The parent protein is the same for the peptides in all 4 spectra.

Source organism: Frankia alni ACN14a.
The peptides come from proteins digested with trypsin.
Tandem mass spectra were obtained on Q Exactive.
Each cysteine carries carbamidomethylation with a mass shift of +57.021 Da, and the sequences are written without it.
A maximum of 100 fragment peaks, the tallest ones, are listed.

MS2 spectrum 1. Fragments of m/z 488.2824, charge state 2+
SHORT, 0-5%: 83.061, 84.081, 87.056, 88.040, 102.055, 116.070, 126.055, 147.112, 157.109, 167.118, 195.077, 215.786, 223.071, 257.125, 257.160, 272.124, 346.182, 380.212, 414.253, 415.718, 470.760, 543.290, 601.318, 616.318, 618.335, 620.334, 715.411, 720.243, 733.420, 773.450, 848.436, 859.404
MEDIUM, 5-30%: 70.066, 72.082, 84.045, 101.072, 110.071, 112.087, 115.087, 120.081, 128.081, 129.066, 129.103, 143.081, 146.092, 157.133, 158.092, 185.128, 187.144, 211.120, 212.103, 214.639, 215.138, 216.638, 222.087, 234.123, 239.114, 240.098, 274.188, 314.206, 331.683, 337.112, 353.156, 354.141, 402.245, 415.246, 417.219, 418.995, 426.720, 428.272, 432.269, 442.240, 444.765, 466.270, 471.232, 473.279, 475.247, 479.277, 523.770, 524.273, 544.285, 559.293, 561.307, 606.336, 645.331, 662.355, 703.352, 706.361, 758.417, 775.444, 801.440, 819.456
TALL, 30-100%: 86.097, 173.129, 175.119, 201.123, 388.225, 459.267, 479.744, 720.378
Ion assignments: [(84.045, "immonium E-H2O"), (86.097, "immonium L/I"), (102.055, "immonium E"), (112.087, "immonium R-NH3"), (157.109, "y1-H2O"), (158.092, "y1-NH3"), (173.129, "a2"), (175.119, "y1"), (187.144, "internal LT-CO"), (201.123, "b2"), (215.138, "internal LT"), (314.206, "b3"), (331.683, "y5 2+"), (388.225, "y6 2+"), (414.253, "y3-H2O"), (415.246, "y3-NH3"), (432.269, "y3"), (444.765, "y7 2+"), (479.277, "parent-H2O 2+"), (544.285, "y4-NH3"), (561.307, "y4"), (645.331, "y5-NH3"), (662.355, "y5"), (758.417, "y6-NH3"), (773.450, "a7"), (775.444, "y6"), (801.440, "b7")]
Candidate peptides:
* SLLTETRR (confidence 0.99)
Likely co-fragmented peptide: QQNFGQVR [z=2] - b2 257.125, y2 274.188, y3 402.245, y4 459.267, y5 606.336, y6 720.378, y7 848.436

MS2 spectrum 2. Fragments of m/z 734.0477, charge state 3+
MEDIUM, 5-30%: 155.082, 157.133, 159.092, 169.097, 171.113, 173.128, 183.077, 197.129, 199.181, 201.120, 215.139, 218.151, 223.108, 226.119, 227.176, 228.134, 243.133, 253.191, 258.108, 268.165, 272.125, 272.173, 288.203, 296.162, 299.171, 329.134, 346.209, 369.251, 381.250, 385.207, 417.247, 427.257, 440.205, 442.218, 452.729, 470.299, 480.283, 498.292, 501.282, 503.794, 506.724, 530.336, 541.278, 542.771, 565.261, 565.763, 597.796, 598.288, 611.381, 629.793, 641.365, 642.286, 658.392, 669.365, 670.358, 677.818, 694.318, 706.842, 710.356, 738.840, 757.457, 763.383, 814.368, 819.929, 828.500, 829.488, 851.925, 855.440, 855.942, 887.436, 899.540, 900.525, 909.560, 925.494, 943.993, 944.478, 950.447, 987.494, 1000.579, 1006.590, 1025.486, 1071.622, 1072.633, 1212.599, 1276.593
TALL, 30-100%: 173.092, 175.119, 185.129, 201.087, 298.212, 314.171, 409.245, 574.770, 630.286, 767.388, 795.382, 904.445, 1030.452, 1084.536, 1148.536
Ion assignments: [(157.133, "internal AL-CO"), (173.092, "a2"), (175.119, "y1"), (183.077, "b2-H2O"), (185.129, "internal AL"), (199.181, "internal LL-CO"), (201.087, "b2"), (226.119, "internal QP"), (227.176, "internal LL"), (258.108, "internal EQ"), (288.203, "y2"), (296.162, "b3-H2O"), (298.212, "internal ALL"), (314.171, "b3"), (369.251, "internal ALLA"), (409.245, "b4-H2O"), (427.257, "b4"), (452.729, "y7 2+"), (470.299, "a5"), (480.283, "b5-H2O"), (498.292, "b5"), (542.771, "y9-CH4SO 2+"), (574.770, "y9 2+"), (611.381, "b6"), (630.286, "y10-NH3 2+"), (694.318, "y11-H2O 2+"), (706.842, "y12-CH4SO 2+"), (738.840, "y12 2+"), (763.383, "y13-CH4SO 2+"), (767.388, "y6"), (795.382, "y13 2+"), (819.929, "y14-CH4SO 2+"), (851.925, "y14 2+"), (855.440, "y15-CH4SO 2+"), (855.942, "y15-CH4SO 2+ isotope"), (887.436, "y15 2+"), (904.445, "y7"), (943.993, "y16 2+"), (1084.536, "y9-CH4SO"), (1148.536, "y9"), (1212.599, "y10-CH4SO"), (1276.593, "y10")]
Candidate peptides:
* EALLALLAEQPM[+15.9949]HGYQMIR (confidence 0.99)

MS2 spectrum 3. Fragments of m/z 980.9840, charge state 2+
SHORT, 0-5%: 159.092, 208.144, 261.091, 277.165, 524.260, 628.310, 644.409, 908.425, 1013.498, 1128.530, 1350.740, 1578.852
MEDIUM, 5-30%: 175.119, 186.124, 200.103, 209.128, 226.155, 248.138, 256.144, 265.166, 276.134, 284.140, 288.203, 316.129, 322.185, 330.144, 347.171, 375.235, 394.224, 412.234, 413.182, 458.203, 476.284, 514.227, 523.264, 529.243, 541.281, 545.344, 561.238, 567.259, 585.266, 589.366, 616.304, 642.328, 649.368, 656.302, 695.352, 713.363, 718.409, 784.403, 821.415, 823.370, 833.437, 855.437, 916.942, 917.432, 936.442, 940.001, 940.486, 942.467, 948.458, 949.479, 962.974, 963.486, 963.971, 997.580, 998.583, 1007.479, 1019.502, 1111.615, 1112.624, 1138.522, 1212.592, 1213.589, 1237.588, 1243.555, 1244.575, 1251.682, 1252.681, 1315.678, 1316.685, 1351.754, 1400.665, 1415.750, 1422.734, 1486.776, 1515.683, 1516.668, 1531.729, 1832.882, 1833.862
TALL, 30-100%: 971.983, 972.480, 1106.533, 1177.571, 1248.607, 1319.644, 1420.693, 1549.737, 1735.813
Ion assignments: [(159.092, "immonium W"), (175.119, "y1"), (208.144, "b2-H2O"), (209.128, "b2-NH3"), (226.155, "b2"), (256.144, "internal PW-CO"), (284.140, "internal PW"), (288.203, "y2"), (316.129, "internal WE"), (375.235, "y3"), (394.224, "b3-H2O"), (412.234, "b3"), (413.182, "internal PWE"), (476.284, "y4"), (514.227, "internal PWET"), (523.264, "b4-H2O"), (541.281, "b4"), (585.266, "internal PWETA"), (589.366, "y5"), (642.328, "b5"), (656.302, "internal PWETAA"), (695.352, "b6-H2O"), (713.363, "b6"), (718.409, "y6"), (784.403, "b7"), (833.437, "y7"), (855.437, "b8"), (908.425, "y17-NH3 2+"), (916.942, "y17 2+"), (942.467, "b9"), (948.458, "y8"), (971.983, "parent-H2O 2+"), (972.480, "parent-NH3 2+"), (1013.498, "b10"), (1019.502, "y9"), (1106.533, "y10"), (1128.530, "b11"), (1177.571, "y11"), (1243.555, "b12"), (1248.607, "y12"), (1319.644, "y13"), (1420.693, "y14"), (1531.729, "y15-H2O"), (1549.737, "y15"), (1735.813, "y16"), (1832.882, "y17")]
Candidate peptides:
* KPWETAAASADDELTSLR (confidence 0.99)

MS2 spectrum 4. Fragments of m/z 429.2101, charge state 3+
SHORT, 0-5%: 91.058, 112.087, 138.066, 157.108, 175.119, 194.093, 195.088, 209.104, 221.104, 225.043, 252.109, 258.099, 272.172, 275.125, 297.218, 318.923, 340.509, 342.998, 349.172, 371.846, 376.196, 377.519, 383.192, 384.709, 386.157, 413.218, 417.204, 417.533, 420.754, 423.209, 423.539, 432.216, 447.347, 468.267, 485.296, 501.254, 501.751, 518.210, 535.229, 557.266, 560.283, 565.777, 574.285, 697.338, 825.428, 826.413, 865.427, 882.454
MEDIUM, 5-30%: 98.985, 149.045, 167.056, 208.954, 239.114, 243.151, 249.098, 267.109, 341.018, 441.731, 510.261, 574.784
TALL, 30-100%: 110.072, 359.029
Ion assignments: [(110.072, "immonium H"), (112.087, "immonium R-NH3"), (157.108, "y1-H2O"), (175.119, "y1"), (195.088, "internal HG"), (239.114, "a2"), (243.151, "y4 2+"), (249.098, "b2-H2O"), (252.109, "internal HGG"), (267.109, "b2"), (272.172, "y2"), (340.509, "y10 3+"), (376.196, "y7-NH3 2+"), (384.709, "y7 2+"), (386.157, "b3-H2O"), (413.218, "y8 2+"), (423.209, "parent-H2O 3+"), (423.539, "parent-NH3 3+"), (441.731, "y9 2+"), (468.267, "y4-NH3"), (485.296, "y4"), (501.254, "y10-H2O 2+"), (501.751, "y10-NH3 2+"), (510.261, "y10 2+"), (518.210, "b5"), (565.777, "y11-H2O 2+"), (574.784, "y11 2+"), (825.428, "y8"), (865.427, "y9-NH3"), (882.454, "y9")]
Candidate peptides:
* HEHGGPGEGRPR (confidence 0.99)

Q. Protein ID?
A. PadR-like family Transcriptional regulator (FRAAL1119, Q0RRN4).

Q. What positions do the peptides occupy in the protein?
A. HEHGGPGEGRPR (76-87), EALLALLAEQPMHGYQMIR (134-152), KPWETAAASADDELTSLR (211-228), SLLTETRR (255-262).

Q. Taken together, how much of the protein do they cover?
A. The sequence coverage is 57 of 313 residues, equal to 18%.